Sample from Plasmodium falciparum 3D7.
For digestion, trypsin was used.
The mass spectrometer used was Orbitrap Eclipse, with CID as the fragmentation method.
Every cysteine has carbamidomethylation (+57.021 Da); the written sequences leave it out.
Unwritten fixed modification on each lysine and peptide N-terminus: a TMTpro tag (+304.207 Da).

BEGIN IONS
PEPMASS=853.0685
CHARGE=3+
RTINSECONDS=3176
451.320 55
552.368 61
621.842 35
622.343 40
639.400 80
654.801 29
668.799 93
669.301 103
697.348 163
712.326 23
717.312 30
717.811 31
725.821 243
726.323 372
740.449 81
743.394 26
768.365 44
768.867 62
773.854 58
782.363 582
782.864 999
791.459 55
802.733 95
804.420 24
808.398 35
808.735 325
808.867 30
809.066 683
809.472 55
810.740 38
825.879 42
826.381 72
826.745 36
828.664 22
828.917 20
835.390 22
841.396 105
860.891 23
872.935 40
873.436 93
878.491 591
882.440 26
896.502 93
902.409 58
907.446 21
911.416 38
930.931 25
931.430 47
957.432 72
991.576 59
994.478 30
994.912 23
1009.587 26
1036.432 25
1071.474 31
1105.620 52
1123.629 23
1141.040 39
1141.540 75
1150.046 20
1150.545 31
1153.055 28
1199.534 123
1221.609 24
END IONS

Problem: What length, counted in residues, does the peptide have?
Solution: It has 16 residues.

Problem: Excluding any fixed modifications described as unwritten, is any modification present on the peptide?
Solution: The answer is yes: phosphorylation on S12.

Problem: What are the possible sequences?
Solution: YNDMENQHNLSS(+79.97)TSTK - probable

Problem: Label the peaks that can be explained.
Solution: y1+ 451.320, y2+ 552.368, y3+ 639.400, y4+ 740.449, y5+ 907.446, y6+ 994.478, y8+ 1221.609, y13++ 930.931, b3+ 697.348, b5+ 957.432, b6+ 1071.474, b7+ 1199.534, b8++ 668.799, b9++ 725.821, b10++ 782.363, b11++ 825.879, y5-H3PO4+ 809.472, y6-H3PO4+ 896.502, y7-H3PO4+ 1009.587, y8-H3PO4+ 1123.629, b9-NH3++ 717.312, b10-NH3++ 773.854, b14-NH3++ 994.912, b8++ isotope 669.301, b9-NH3++ isotope 717.811, b9++ isotope 726.323, b10++ isotope 782.864, b11++ isotope 826.381, y13++ isotope 931.430

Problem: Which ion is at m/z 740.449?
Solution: Ion y4+ is the peak at m/z 740.449: the last 4 residues (TSTK), charge 1+.